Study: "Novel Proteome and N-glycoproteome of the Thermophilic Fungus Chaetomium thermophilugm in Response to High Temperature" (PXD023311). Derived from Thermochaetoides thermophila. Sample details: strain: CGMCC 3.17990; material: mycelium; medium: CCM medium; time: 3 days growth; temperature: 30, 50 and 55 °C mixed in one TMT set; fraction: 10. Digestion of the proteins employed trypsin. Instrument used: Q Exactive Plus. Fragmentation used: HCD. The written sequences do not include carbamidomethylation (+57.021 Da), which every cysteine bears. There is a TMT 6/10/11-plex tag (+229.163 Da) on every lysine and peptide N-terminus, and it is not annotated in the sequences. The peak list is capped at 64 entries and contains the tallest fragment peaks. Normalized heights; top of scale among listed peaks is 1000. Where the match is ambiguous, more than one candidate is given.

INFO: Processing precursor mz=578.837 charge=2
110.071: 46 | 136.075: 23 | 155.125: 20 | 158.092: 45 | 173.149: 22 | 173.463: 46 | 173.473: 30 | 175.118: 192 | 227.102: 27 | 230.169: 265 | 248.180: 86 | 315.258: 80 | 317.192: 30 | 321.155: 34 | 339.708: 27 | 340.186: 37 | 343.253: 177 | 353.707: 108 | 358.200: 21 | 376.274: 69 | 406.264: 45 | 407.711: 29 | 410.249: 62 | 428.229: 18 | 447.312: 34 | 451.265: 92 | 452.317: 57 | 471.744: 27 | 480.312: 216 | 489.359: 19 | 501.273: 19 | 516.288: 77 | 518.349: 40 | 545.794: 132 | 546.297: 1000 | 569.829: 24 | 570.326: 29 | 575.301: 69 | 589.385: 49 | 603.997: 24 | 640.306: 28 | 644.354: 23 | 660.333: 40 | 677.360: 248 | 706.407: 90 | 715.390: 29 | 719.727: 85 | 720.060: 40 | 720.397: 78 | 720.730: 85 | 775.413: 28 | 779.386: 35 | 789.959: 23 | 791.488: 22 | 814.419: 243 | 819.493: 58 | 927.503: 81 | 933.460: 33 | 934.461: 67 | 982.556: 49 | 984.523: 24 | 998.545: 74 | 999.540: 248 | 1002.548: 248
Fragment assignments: 175.118 [y1 +R] | 451.265 [y3 +LY] | 677.360 [y5 +PE] | 814.419 [y6 +H] | 407.711 [y6^2+] | 343.253 [b1 +L] | 480.312 [b2 +H] | 706.407 [b4 +PE] | 353.707 [b4^2+] | 819.493 [b5 +L] | 410.249 [b5^2+] | 982.556 [b6 +Y] | 158.092 [y1-NH3] | 321.155 [y2-NH3] | 660.333 [y5-NH3] | 315.258 [a1] | 452.317 [a2] | 569.829 [prec-H2O^2+] | 570.326 [prec-NH3^2+] | 340.186 [int. PEL] | 110.071 [imm H] | 136.075 [imm Y] | 230.169 [cleaved tag]
Proposed peptides: {"LHPELYR": "95%"}
Mods: only the fixed ones
Elemental formula: C51[13C]4H86N13[15N]O13
Calculated mass: 1155.6603 Da
Matched intensity: 41%
Bonds covered: 5 of 6
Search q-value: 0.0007
Measured neutral mass: 1155.659 Da
Residues the ladder does not order: P3-E4